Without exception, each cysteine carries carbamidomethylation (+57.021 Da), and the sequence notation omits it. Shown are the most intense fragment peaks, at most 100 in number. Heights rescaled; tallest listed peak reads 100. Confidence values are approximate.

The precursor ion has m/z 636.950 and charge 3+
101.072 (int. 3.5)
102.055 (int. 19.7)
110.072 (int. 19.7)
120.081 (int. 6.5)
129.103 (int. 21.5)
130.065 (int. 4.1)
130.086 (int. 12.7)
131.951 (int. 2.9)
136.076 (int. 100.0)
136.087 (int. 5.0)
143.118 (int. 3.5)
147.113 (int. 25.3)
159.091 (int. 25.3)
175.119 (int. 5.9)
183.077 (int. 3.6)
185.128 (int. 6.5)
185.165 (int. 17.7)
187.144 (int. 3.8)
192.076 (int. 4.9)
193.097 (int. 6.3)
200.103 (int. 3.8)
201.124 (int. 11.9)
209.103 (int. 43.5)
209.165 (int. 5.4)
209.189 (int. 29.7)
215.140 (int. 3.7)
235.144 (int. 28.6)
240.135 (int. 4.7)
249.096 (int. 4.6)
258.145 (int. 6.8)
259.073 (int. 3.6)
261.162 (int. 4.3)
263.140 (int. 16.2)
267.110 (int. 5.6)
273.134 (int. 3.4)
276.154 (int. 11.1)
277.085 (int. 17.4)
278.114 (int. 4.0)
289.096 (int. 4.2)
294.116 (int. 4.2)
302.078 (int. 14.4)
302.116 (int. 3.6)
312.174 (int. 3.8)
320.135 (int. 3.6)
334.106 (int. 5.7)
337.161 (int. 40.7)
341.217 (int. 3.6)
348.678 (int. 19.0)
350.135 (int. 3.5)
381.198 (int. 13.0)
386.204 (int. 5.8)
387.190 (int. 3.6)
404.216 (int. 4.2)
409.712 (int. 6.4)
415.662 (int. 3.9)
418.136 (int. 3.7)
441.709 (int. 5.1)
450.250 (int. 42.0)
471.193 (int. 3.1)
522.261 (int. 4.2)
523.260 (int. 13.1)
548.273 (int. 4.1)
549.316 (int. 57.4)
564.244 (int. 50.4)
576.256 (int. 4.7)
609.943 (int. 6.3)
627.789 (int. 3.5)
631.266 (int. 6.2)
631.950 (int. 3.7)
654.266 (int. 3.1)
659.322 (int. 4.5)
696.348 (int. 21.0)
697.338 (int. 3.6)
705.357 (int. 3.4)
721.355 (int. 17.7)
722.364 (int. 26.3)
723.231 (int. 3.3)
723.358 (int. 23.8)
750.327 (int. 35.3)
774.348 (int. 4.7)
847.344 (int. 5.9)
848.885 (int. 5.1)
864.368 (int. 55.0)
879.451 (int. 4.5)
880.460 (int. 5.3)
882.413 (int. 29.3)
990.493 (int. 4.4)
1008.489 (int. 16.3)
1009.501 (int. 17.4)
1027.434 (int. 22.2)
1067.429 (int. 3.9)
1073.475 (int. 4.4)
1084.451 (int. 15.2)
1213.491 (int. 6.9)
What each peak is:
- Y immonium, 136.076
- b5, 549.316
- y6, 864.368
- y4, 564.244
- b2, 209.103
- b4, 450.250
- b3, 337.161
- y5, 750.327
- b8, 882.413
- y1, 147.113
- W immonium, 159.091
- y7, 1027.434
- y1-H2O, 129.103
- b6, 696.348
- E immonium, 102.055
- H immonium, 110.072
- b6++, 348.678
- internal M[+15.9949]E, 277.085
- y8, 1084.451
- y1-NH3, 130.086
- y2, 276.154
- y9, 1213.491
- y2-H2O, 258.145
- prec-NH3+++, 631.266
- y6-NH3, 847.344
- y3-H2O, 386.204
- internal M[+15.9949]EG, 334.106
- b8++, 441.709
- internal CQ, 289.096
- y3, 404.216
- internal YN, 278.114
- y8-NH3, 1067.429
- internal CQE, 418.136
- y3-NH3, 387.190
- internal QLV, 341.217
- b3-NH3, 320.135
- internal M[+15.9949]E-H2O, 259.073
- internal EGY, 350.135
- Q immonium, 101.072
Proposed sequence: AHQLVM[+15.9949]EGYNWCQEK
Confidence in the match: confident
Modified residues: oxidation on M6
Chemical formula: C82H121N23O26S2
Explained intensity: 64%
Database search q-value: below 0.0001
Measured neutral mass: 1907.828 Da
Order not fixed by the main ion series: A1-H2

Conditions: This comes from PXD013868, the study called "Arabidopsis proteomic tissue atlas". Sample organism: Arabidopsis thaliana. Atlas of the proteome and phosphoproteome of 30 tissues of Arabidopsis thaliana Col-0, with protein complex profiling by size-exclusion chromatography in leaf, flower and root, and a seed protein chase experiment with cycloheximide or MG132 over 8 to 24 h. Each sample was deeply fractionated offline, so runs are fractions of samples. Conditions of this sample: strain: Columbia-0; genotype: wild type. The proteins were cleaved with trypsin. The instrument was Q Exactive HF, and the fragmentation method was HCD.